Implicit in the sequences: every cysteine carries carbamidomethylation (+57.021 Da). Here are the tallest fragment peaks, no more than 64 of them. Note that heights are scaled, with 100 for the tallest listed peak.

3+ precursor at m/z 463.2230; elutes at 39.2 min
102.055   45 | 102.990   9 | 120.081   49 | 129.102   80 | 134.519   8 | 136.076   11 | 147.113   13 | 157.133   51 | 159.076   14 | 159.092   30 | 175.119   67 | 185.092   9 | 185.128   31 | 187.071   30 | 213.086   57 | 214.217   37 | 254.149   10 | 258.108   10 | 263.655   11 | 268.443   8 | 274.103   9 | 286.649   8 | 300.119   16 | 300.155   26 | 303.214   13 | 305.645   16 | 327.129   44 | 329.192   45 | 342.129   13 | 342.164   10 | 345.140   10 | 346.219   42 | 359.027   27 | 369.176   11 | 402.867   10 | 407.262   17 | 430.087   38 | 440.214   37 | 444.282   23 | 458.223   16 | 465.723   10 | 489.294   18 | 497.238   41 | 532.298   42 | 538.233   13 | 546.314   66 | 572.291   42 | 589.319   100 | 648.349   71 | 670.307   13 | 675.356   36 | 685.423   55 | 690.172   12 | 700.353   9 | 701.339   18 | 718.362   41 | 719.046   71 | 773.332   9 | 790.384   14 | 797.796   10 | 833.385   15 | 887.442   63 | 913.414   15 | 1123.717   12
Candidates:
1. IADASPDEGWK(carb)R (confidence 90%)
Mass error: -4.0 ppm
Backbone bonds with an ion: 9 of 11
Source protein: Titin (Ttn, A2ASS6)
Location: 20328-20339
Organism: Mus musculus
Neutral mass: 1386.647 Da
Fragment matches: [(102.055, "imm E"), (157.133, "a2"), (159.092, "imm W"), (175.119, "y1"), (185.128, "b2"), (258.108, "internal ADA"), (274.103, "internal DAS"), (286.649, "y4-NH3 2+"), (300.119, "internal SPD"), (300.155, "b3"), (329.192, "y2-NH3"), (342.129, "internal PDE"), (345.140, "internal ADAS"), (346.219, "y2"), (440.214, "b5-H2O"), (458.223, "b5"), (465.723, "y7 2+"), (532.298, "y3"), (572.291, "y4-NH3"), (589.319, "y4"), (670.307, "b7"), (700.353, "y5-H2O"), (701.339, "y5-NH3"), (718.362, "y5"), (833.385, "y6"), (913.414, "y7-NH3")]

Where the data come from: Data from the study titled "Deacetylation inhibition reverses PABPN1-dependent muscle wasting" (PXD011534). Organism(s): Mus musculus. The study asks how reduced PABPN1 levels cause muscle wasting by comparing proteome and acetylome of mouse muscles expressing shRNA against PABPN1 with control muscles. Acetylated peptides were enriched with anti-acetyl-lysine beads and analysed alongside total proteomes. Muscle protein reduced (DTT), alkylated (IAA), trypsin-digested; acetyl-lysine peptides enriched with PTMScan immunoaffinity beads, C18 cleanup; one-hour gradient on Q Exactive HF, technical duplicates. Experimental condition: genotype: PABPN1 knockdown (shRNA); extract: acetyl-lysine peptide enrichment. The protease used was trypsin.